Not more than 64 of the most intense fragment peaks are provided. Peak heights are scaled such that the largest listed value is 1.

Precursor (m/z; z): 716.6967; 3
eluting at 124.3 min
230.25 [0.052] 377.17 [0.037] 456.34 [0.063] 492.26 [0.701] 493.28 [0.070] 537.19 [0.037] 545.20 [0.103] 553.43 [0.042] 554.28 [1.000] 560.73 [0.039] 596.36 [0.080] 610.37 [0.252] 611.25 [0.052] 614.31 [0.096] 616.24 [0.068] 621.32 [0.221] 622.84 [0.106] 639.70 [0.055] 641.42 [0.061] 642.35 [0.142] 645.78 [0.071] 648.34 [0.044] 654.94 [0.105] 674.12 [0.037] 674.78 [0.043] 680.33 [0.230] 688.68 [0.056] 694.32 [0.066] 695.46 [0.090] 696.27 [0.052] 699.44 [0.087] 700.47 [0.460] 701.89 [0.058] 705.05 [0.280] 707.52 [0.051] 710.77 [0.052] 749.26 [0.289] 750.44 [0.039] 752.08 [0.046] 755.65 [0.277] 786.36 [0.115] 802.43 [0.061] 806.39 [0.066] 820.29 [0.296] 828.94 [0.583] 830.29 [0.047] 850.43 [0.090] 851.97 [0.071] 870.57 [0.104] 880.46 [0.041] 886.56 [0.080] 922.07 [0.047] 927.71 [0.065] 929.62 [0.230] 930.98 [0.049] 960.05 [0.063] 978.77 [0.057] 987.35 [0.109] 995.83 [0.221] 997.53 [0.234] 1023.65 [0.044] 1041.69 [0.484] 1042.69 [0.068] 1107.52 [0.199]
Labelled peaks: 492.26 -> y(4), 621.32 -> y(5), 749.26 -> y(6), 850.43 -> y(7), 1107.52 -> y(9), 554.28 -> y(9)²⁺, 456.34 -> b(2), 642.35 -> b(3), 870.57 -> b(5), 927.71 -> b(6), 1041.69 -> b(7), 700.47 -> b(10)²⁺, 828.94 -> b(12)²⁺, 987.35 -> b(15)²⁺, 377.17 -> y(3)-H2O, 1023.65 -> b(7)-H2O, 755.65 -> b(4) or b(11)-H2O²⁺, 493.28 -> y(4) isotope, 750.44 -> y(6) isotope, 1042.69 -> b(7) isotope
Peptide matches:
#1 (tmt)-ILWLDGNPC(cam)TQEPGYR [secure, 99%]
Calculated monoisotopic mass: 2147.0673 Da
Bonds covered: 10 of 15
Source protein: Leucine rich repeat family protein (PAPYR_1796, A0ABQ8UTL3)
Location: 97-112
Organism: Paratrimastix pyriformis
Neutral mass: 2147.068 Da
Order taken from the database: I1-L2, L4-D5, P8-C9, P13-Y15

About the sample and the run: Sample from Paratrimastix pyriformis. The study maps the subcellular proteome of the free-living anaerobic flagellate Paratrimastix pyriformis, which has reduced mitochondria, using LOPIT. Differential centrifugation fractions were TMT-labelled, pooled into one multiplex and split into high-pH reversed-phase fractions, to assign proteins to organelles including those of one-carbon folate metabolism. Digestion protease: trypsin. For these measurements the instrument was Orbitrap Fusion and fragmentation was done by CID. The fragment scans are low resolution (about ±0.5 m/z).